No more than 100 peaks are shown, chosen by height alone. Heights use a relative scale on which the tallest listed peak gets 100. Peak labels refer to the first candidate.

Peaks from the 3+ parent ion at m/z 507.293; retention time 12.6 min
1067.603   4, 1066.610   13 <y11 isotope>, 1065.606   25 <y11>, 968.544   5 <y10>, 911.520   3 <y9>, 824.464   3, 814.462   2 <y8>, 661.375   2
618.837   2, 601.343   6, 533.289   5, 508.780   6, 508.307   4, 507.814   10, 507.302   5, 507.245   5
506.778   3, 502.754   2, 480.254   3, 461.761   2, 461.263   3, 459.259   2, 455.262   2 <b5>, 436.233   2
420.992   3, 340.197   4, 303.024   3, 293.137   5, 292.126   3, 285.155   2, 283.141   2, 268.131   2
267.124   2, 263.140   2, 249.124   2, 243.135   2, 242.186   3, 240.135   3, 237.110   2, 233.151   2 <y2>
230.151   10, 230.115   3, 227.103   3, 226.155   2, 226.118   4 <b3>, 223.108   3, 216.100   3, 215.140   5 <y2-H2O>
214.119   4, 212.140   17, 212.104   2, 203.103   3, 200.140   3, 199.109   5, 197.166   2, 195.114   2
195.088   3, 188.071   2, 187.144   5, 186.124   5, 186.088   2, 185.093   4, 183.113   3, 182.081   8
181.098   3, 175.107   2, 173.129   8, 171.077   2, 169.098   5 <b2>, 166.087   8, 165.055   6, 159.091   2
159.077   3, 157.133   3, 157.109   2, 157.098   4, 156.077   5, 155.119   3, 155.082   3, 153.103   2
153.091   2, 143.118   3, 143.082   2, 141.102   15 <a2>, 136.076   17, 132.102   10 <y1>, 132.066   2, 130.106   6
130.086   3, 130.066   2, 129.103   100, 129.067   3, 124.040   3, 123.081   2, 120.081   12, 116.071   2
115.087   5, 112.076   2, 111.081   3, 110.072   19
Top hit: PAGTKPGPTVRPGATL 99%
Molecular formula: C67H114N20O20
Monoisotopic mass: 1518.8518 Da
Explained intensity: 17%
Bonds covered: 8 of 15
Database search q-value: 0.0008
Protein match: Uncharacterized protein (NITMOv2_1429, A0A0K2GA59)
Taxon: Nitrospira moscoviensis
Precursor neutral mass: 1518.857 Da
Cleavage: one end was not made by the enzyme
Residues whose order the peaks leave open: P1-A2, T4-K5, T9-A14

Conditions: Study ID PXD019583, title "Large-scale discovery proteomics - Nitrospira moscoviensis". Material from Nitrospira moscoviensis was analysed. The protease here was chymotrypsin. Instrument | Q Exactive.